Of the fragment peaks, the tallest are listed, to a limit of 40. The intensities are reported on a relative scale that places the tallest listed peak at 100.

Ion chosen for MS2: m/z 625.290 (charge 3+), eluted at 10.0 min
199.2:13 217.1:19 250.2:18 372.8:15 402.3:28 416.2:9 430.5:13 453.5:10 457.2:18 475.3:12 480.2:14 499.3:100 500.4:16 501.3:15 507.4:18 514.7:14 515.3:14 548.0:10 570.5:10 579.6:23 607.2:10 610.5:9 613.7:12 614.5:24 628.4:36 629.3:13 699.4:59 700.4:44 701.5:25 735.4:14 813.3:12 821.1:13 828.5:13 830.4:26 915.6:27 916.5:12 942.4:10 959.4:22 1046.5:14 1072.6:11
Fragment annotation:
- 402.3: y3
- 499.3: y4
- 250.2: y4^2
- 628.4: y5
- 699.4: y6
- 828.5: y7
- 915.6: y8
- 830.4: b7
- 959.4: b8
- 480.2: b8^2
- 1046.5: b9
- 942.4: b8-17
- 500.4: y4 iso1
- 629.3: y5 iso1
- 916.5: y8 iso1
Possible sequences:
1. QAREESEESEAEPVQR (prob. 0.99)
Mods: none | Calculated monoisotopic mass: 1872.8450 Da | Share of listed intensity explained: 51% | Bond coverage: 7 of 15 | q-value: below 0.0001 | Protein's organism: Homo sapiens | Precursor neutral mass: 1872.848 Da | Order not shown by the fragments: Q1-E7, V14-R16

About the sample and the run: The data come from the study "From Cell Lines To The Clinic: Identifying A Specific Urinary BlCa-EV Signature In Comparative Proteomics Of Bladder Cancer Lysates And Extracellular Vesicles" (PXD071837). Source organism: Homo sapiens. Digestion of the proteins employed trypsin. For these measurements the instrument was Orbitrap Eclipse and fragmentation was done by HCD. Fragment masses are of low resolution, good to about 0.5 m/z.